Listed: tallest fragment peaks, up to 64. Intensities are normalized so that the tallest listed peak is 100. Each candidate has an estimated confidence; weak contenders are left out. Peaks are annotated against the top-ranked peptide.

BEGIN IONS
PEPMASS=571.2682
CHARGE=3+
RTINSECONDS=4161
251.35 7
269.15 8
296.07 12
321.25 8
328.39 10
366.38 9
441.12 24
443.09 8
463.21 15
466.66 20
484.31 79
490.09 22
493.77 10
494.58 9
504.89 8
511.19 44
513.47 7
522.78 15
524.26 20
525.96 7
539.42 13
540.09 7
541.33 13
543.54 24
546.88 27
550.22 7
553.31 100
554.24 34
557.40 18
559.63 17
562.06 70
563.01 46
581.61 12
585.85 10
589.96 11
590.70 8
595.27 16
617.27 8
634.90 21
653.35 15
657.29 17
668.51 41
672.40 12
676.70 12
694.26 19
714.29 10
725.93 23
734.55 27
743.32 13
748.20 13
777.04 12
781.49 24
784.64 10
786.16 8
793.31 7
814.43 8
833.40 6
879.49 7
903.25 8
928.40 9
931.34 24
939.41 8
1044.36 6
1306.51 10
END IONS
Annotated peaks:
- y4, 524.26
- y6 +SG, 668.51
- y7 +I, 781.49
- y8(2+) +V, 441.12
- y13(2+), 734.55
- b8, 931.34
- b8(2+), 466.66
- b9 +I, 1044.36
- b9(2+), 522.78
- b12(2+) +SGY, 676.70
- b7-H2O, 814.43
- b10-H2O(2+), 557.40
- b11-H2O(2+), 585.85
Putative IDs:
1. DEELTDEVISGYVDK	99%
PTMs: none | Formula: C73H114N16O31 | Calculated monoisotopic mass: 1710.7836 Da | Mass error: -0.5 ppm | Share of listed intensity explained: 22% | Bonds covered: 6 of 14 | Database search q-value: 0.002 | Source protein: Phenylalanine--tRNA ligase beta subunit (pheT, A0A1M5ZK44) | Position in protein: 777-791 | Residues whose order the peaks leave open: D1-E2, E3-E7, S10-G11, V13-K15

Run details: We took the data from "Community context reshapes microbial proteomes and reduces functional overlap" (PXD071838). The peptides result from digestion with trypsin. Ion dissociation was performed by CID. Fragment masses are of low resolution, good to about 0.5 m/z.